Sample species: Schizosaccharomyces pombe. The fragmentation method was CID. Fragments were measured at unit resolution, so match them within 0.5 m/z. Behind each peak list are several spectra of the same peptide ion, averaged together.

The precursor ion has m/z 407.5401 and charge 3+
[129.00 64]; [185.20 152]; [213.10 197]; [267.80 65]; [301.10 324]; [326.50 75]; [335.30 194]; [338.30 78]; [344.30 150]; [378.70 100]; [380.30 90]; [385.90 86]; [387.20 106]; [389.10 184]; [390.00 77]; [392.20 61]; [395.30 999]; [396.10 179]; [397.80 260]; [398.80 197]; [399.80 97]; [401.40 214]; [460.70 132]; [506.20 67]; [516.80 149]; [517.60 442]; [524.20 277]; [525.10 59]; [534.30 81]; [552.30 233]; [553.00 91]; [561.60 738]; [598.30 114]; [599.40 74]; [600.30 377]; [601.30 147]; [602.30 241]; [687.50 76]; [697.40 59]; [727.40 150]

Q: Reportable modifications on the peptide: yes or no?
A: No, none.

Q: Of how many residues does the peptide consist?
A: Number of residues: 10.

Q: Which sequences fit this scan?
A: VPHISYEGYR
ID confidence: very strong
Not ruled out: none

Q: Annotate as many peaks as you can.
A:
267.80  b5++
335.30  y5-H2O++
338.30  y2
344.30  y5++
395.30  y3
396.10  y3 M+1
506.20  y4-H2O
524.20  y4
525.10  y4 M+1
534.30  b5
561.60  y9++
687.50  y5
697.40  b6

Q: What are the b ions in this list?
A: b5 and b6.

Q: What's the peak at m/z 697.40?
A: m/z 697.40, ion b6, the first 6 residues (VPHISY), charge 1+.

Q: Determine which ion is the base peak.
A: Ion y3 is the peak at m/z 395.30: the last 3 residues (GYR), charge 1+.